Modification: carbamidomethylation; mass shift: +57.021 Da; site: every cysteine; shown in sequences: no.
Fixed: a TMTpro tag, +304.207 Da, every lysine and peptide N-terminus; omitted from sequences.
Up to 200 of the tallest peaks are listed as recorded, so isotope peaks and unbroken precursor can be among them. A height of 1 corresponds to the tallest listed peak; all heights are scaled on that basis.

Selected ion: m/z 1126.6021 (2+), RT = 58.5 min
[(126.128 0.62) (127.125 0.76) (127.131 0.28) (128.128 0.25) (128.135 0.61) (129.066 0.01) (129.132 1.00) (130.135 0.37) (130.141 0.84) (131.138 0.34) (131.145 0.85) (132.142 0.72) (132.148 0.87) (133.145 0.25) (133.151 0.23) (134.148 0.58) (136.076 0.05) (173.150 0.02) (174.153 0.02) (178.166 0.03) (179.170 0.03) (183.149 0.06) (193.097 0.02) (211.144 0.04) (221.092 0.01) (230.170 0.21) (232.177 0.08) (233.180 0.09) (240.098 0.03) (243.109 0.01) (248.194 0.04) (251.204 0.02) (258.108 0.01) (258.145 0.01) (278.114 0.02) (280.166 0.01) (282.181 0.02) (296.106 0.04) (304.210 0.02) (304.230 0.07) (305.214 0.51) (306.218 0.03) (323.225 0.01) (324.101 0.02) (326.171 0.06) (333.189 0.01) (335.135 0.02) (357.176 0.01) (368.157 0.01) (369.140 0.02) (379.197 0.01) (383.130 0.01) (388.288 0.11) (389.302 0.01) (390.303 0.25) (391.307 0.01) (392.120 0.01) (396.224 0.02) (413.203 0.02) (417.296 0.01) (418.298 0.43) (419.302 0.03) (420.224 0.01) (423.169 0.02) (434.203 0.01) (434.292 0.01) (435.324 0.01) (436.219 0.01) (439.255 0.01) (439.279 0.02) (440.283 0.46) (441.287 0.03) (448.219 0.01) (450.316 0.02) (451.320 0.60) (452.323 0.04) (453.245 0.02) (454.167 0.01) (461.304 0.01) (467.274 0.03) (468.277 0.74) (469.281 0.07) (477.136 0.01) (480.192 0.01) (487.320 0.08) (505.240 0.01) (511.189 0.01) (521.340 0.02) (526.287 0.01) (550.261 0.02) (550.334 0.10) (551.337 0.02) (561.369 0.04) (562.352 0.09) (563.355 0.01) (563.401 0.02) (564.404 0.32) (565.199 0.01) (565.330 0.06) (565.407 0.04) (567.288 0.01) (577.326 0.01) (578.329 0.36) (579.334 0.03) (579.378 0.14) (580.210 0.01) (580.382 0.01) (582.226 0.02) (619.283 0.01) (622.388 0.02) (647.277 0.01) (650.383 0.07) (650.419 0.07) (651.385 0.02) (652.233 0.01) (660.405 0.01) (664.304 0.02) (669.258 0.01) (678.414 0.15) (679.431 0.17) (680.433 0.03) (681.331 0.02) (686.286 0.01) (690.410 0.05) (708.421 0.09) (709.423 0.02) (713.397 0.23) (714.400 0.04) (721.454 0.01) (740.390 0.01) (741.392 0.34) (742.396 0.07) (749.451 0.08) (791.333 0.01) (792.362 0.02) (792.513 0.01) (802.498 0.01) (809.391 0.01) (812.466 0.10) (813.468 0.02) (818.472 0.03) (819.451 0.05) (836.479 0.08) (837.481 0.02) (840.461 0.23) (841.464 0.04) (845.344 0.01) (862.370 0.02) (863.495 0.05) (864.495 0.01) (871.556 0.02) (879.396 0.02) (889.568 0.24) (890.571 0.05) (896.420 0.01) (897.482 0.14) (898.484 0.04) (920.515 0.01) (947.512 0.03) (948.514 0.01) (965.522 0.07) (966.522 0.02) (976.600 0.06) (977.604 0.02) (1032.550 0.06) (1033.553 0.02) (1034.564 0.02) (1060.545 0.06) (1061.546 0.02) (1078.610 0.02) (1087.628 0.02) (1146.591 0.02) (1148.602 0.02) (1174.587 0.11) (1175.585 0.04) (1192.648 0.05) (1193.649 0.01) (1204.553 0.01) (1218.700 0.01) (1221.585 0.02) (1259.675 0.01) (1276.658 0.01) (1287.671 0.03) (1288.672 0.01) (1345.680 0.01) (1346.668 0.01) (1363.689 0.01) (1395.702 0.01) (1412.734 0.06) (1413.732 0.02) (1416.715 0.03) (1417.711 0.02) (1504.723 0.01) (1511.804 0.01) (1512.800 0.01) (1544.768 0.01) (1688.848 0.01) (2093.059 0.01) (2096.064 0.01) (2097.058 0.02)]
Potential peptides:
1. LCYVGYNIEQEQK	99%
Modifications: only the fixed ones
Chemical formula: C88[13C]14H160N20[15N]4O30S
Precursor error: +4.1 ppm
Explained intensity: 75%
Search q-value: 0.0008
Protein: Actin-related protein 2 (Actr2, Q5M7U6)
Location: 220-232
Organism: Rattus norvegicus
Order not fixed by the main ion series: none
Labelled peaks: tag reporter = 126.128, tag reporter = 127.125, tag reporter = 127.131, tag reporter = 128.128, tag reporter = 128.135, tag reporter = 129.132, tag reporter = 130.135, tag reporter = 130.141, tag reporter = 131.138, tag reporter = 131.145, tag reporter = 132.142, tag reporter = 132.148, tag reporter = 133.145, tag reporter = 133.151, tag reporter = 134.148, imm. Y = 136.076, internal-GY-CO = 193.097, internal-GY = 221.092, internal-EQ-H2O = 240.098, internal-EQ = 258.108, internal-YN = 278.114, internal-CY-CO = 296.106, whole tag = 305.214, whole tag iso1 = 306.218, internal-CY = 324.101, internal-GYN = 335.135, internal-NIE = 357.176, a1 = 390.303, a1 iso1 = 391.307, b1 = 418.298, b1 iso1 = 419.302, internal-CYV = 423.169, internal-VGYN = 434.203, y1-NH3 = 434.292, internal-GYNI = 448.219, y1 = 451.320, y1 iso1 = 452.323, internal-CYVG = 480.192, a2 = 550.334, a2 iso1 = 551.337, y2-H2O = 561.369, y2-NH3 = 562.352, y2-NH3 iso1 = 563.355, b2 = 578.329, b2 iso1 = 579.334, y2 = 579.378, y2 iso1 = 580.382, y3-H2O = 690.410, y3 = 708.421, y3 iso1 = 709.423, a3 = 713.397, a3 iso1 = 714.400, b3 = 741.392, b3 iso1 = 742.396, a4 = 812.466, a4 iso1 = 813.468, y4-H2O = 818.472, y4-NH3 = 819.451, y4 = 836.479, y4 iso1 = 837.481, b4 = 840.461, b4 iso1 = 841.464, b5 = 897.482, b5 iso1 = 898.484, y5-H2O = 947.512, y5-H2O iso1 = 948.514, y5 = 965.522, y5 iso1 = 966.522, a6 = 1032.550, a6 iso1 = 1033.553, a6 iso2 = 1034.564, b6 = 1060.545, b6 iso1 = 1061.546, y6 = 1078.610, a7 = 1146.591, b7 = 1174.587, b7 iso1 = 1175.585, y7 = 1192.648, y7 iso1 = 1193.649, a8 = 1259.675, b8 = 1287.671, b8 iso1 = 1288.672, y9-NH3 = 1395.702, y9 = 1412.734, y9 iso1 = 1413.732, b9 = 1416.715, b9 iso1 = 1417.711, y10 = 1511.804, y10 iso1 = 1512.800, b10 = 1544.768

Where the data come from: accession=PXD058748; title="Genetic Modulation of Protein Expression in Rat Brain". Species sampled: Rattus norvegicus. Sample conditions: material: whole brain. The digestion used trypsin. Setup: Orbitrap Fusion, HCD.